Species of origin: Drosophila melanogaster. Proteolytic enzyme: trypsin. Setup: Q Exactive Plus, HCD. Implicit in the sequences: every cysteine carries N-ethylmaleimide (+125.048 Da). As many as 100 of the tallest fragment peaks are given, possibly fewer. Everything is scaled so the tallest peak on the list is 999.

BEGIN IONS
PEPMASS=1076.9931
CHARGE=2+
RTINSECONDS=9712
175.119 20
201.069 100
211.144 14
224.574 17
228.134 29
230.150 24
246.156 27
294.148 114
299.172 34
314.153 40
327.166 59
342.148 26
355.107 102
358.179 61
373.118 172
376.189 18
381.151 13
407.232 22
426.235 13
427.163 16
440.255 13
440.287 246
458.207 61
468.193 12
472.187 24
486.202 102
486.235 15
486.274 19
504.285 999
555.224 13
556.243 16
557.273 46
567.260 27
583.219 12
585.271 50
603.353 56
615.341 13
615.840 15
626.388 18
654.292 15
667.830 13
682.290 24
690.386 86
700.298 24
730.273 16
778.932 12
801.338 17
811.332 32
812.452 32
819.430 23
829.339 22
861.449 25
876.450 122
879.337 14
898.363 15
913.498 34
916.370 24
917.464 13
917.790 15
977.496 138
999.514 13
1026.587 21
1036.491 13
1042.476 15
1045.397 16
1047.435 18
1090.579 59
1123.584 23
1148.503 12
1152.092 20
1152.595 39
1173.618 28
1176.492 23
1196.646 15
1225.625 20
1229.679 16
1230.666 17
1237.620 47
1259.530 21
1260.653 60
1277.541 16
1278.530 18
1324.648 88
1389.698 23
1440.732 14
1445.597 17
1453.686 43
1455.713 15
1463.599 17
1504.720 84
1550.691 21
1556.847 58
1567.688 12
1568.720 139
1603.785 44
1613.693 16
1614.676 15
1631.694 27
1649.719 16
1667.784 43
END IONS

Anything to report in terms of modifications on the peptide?
Yes, the peptide bears oxidation on M9 and oxidation on M18.

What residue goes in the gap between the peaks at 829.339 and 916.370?
A gap of 87.031 fits serine (S), residue mass 87.032.

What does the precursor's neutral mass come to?
Neutral mass: 2151.972 Da; formula: (m/z − 1.00728) × 2.

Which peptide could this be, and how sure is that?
{"GSCIVDESM[Oxidation]LTGESVPLM[Oxidation]K": 0.99}

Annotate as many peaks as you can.
internal-PL 211.144 | y2-CH4SO 230.150 | y2 294.148 | internal-CI-CO 314.153 | internal-CI 342.148 | b3-H2O 355.107 | internal-PLM[Oxidation] 358.179 | b3 373.118 | y3 407.232 | y4-CH4SO 440.287 | a4 458.207 | b4-H2O 468.193 | b4 486.202 | y4-H2O 486.274 | y4 504.285 | internal-CIVD 556.243 | a5 557.273 | b5-H2O 567.260 | b5 585.271 | y5 603.353 | y6-CH4SO 626.388 | b6-H2O 682.290 | y6 690.386 | b6 700.298 | b7-H2O 811.332 | y8-CH4SO 812.452 | y7 819.430 | b7 829.339 | y8 876.450 | b8-H2O 898.363 | y9-CH4SO 913.498 | b8 916.370 | y9 977.496 | y10-CH4SO 1026.587 | b9-H2O 1045.397 | y10 1090.579 | a10 1148.503 | y11-CH4SO 1173.618 | b10 1176.492 | y11 1237.620 | b11-H2O 1259.530 | y12-CH4SO 1260.653 | b11 1277.541 | y12 1324.648 | y13-CH4SO 1389.698 | b13-H2O 1445.597 | y13 1453.686 | b13 1463.599 | y14-CH4SO 1504.720 | y14 1568.720 | y15-CH4SO 1603.785 | b15-H2O 1631.694 | y15 1667.784